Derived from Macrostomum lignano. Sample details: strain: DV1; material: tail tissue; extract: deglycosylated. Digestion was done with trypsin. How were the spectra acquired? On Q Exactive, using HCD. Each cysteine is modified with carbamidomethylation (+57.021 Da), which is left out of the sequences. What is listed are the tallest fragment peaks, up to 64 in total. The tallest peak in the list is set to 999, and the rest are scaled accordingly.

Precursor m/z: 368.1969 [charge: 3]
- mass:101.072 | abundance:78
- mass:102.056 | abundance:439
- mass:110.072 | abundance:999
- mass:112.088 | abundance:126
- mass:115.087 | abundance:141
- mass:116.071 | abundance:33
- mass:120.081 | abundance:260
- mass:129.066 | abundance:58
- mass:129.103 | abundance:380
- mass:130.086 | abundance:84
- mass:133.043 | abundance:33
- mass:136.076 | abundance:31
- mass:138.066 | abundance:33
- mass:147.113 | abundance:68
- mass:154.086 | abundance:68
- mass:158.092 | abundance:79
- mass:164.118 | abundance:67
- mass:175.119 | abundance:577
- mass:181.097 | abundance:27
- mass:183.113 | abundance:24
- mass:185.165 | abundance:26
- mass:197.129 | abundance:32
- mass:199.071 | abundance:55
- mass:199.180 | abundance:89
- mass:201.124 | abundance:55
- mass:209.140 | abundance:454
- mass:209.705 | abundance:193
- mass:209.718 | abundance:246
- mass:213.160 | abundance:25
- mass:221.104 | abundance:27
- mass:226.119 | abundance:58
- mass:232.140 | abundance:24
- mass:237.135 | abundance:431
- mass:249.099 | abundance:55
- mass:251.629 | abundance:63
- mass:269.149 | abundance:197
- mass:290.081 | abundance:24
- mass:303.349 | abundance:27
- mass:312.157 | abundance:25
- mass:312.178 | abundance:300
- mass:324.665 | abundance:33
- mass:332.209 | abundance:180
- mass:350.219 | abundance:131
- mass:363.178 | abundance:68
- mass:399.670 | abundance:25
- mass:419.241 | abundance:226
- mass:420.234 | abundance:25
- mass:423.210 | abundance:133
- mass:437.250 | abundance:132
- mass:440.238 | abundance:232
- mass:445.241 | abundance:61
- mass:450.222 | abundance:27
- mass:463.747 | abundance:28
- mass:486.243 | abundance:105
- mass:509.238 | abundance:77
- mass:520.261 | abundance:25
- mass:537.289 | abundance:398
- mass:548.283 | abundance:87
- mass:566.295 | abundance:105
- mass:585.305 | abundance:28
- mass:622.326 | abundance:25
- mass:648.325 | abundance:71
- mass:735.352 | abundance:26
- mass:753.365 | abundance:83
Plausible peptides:
1. HVLSEPQHR: secure
PTMs: none
Formula: C47H75N17O14
Calculated mass: 1101.5679 Da
Intensity explained: 70%
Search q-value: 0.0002
Order not shown by the fragments: H1-V2
Marked peaks:
- mass:101.072 | abundance:78 | assignment:immonium Q
- mass:102.056 | abundance:439 | assignment:immonium E
- mass:110.072 | abundance:999 | assignment:immonium H
- mass:112.088 | abundance:126 | assignment:immonium R-NH3
- mass:115.087 | abundance:141 | assignment:?
- mass:116.071 | abundance:33 | assignment:?
- mass:120.081 | abundance:260 | assignment:?
- mass:129.066 | abundance:58 | assignment:?
- mass:129.103 | abundance:380 | assignment:?
- mass:130.086 | abundance:84 | assignment:?
- mass:133.043 | abundance:33 | assignment:?
- mass:136.076 | abundance:31 | assignment:?
- mass:138.066 | abundance:33 | assignment:?
- mass:147.113 | abundance:68 | assignment:?
- mass:154.086 | abundance:68 | assignment:?
- mass:158.092 | abundance:79 | assignment:y1-NH3
- mass:164.118 | abundance:67 | assignment:?
- mass:175.119 | abundance:577 | assignment:y1
- mass:181.097 | abundance:27 | assignment:?
- mass:183.113 | abundance:24 | assignment:LS-H2O internal
- mass:185.165 | abundance:26 | assignment:VL-CO internal
- mass:197.129 | abundance:32 | assignment:?
- mass:199.071 | abundance:55 | assignment:?
- mass:199.180 | abundance:89 | assignment:?
- mass:201.124 | abundance:55 | assignment:LS internal
- mass:209.140 | abundance:454 | assignment:a2
- mass:209.705 | abundance:193 | assignment:?
- mass:209.718 | abundance:246 | assignment:?
- mass:213.160 | abundance:25 | assignment:VL internal
- mass:221.104 | abundance:27 | assignment:?
- mass:226.119 | abundance:58 | assignment:PQ internal
- mass:232.140 | abundance:24 | assignment:?
- mass:237.135 | abundance:431 | assignment:b2
- mass:249.099 | abundance:55 | assignment:?
- mass:251.629 | abundance:63 | assignment:?
- mass:269.149 | abundance:197 | assignment:y4 2+
- mass:290.081 | abundance:24 | assignment:?
- mass:303.349 | abundance:27 | assignment:?
- mass:312.157 | abundance:25 | assignment:?
- mass:312.178 | abundance:300 | assignment:y2
- mass:324.665 | abundance:33 | assignment:y5-H2O 2+
- mass:332.209 | abundance:180 | assignment:b3-H2O
- mass:350.219 | abundance:131 | assignment:b3
- mass:363.178 | abundance:68 | assignment:PQH internal
- mass:399.670 | abundance:25 | assignment:?
- mass:419.241 | abundance:226 | assignment:b4-H2O
- mass:420.234 | abundance:25 | assignment:?
- mass:423.210 | abundance:133 | assignment:y3-NH3
- mass:437.250 | abundance:132 | assignment:b4
- mass:440.238 | abundance:232 | assignment:y3
- mass:445.241 | abundance:61 | assignment:?
- mass:450.222 | abundance:27 | assignment:?
- mass:463.747 | abundance:28 | assignment:?
- mass:486.243 | abundance:105 | assignment:?
- mass:509.238 | abundance:77 | assignment:?
- mass:520.261 | abundance:25 | assignment:y4-NH3
- mass:537.289 | abundance:398 | assignment:y4
- mass:548.283 | abundance:87 | assignment:b5-H2O
- mass:566.295 | abundance:105 | assignment:b5
- mass:585.305 | abundance:28 | assignment:?
- mass:622.326 | abundance:25 | assignment:?
- mass:648.325 | abundance:71 | assignment:y5-H2O
- mass:735.352 | abundance:26 | assignment:y6-H2O
- mass:753.365 | abundance:83 | assignment:y6